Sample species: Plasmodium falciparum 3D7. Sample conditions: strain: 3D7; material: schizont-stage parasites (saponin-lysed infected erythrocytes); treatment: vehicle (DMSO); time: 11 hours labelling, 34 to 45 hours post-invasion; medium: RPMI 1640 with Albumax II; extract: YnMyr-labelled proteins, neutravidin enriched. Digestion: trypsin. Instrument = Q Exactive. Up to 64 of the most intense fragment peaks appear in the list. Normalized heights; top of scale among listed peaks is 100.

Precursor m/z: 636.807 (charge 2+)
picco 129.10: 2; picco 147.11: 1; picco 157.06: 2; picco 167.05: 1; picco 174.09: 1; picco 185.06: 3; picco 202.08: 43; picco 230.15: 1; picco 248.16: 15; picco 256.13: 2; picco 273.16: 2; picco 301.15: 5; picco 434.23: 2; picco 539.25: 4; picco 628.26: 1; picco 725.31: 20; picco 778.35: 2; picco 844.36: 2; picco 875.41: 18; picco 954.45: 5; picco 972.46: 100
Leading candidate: SNVPPTQDADTK (confident, 99%)
Monoisotopic mass: 1271.5994 Da | Intensity explained: 88% | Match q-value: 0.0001 | Observed mass: 1271.599 Da
What each peak is: 129.10 is y1-18, 147.11 is y1, 174.09 is a2, 185.06 is b2-17, 202.08 is b2, 230.15 is y2-18, 248.16 is y2, 273.16 is a3, 301.15 is b3, 434.23 is y4, 539.25 is internal PPTQD, 628.26 is internal PTQDAD, 778.35 is y7, 875.41 is y8, 954.45 is y9-18, 972.46 is y9